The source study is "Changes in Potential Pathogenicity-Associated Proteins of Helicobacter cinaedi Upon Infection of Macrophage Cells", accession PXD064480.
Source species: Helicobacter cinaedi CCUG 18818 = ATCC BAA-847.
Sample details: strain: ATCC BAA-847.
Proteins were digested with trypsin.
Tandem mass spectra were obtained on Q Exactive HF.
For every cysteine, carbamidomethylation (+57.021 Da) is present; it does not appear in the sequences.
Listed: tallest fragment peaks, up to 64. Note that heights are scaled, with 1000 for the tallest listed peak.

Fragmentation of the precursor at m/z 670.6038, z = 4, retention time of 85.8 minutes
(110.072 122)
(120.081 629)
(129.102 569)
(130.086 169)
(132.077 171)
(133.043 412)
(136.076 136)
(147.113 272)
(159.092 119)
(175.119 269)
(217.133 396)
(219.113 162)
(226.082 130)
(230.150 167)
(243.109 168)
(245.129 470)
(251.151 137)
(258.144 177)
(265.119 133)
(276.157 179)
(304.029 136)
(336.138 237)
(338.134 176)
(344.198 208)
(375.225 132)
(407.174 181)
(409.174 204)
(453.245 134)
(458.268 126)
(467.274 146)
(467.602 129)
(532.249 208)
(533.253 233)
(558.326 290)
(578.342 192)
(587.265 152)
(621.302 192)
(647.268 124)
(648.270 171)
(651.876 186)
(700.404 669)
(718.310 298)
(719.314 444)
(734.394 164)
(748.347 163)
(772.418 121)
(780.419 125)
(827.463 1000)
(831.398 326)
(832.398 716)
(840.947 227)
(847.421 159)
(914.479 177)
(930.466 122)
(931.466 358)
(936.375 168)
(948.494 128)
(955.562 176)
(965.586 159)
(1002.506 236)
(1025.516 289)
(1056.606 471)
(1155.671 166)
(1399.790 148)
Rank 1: NQQIHIVDATCPFVTKPQNIVEK (99%)
Mods: only the fixed ones; Chemical formula: C118H191N33O36S; Calculated monoisotopic mass: 2678.3850 Da; Backbone bonds with an ion: 13 of 22; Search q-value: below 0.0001; Source protein: 4-hydroxy-3-methylbut-2-enyl diphosphate reductase (ispH, A0AAI8MLJ8); Position in protein: 82-104; Protein's organism: Helicobacter cinaedi; Measured neutral mass: 2678.386 Da; Stretches of unproven order: N1-Q2, Q3-I6, V7-D8, A9-T10, P17-I20
Assignments:
147.113,y1
276.157,y2
375.225,y3
827.463,y7
955.562,y8
1056.606,y9
1155.671,y10
578.342,y10 2+
651.876,y11 2+
1399.790,y12
700.404,y12 2+
467.274,y12 3+
780.419,y13 2+
243.109,b2
734.394,b6
948.494,b8
129.102,y1-H2O
130.086,y1-NH3
258.144,y2-H2O
226.082,b2-NH3
931.466,b8-NH3
1002.506,b9-NH3
217.133,int PF-CO
230.150,int TK
245.129,int PF
251.151,int IH
344.198,int PFV
453.245,int PQNI
110.072,imm H
120.081,imm F
133.043,imm C(cam)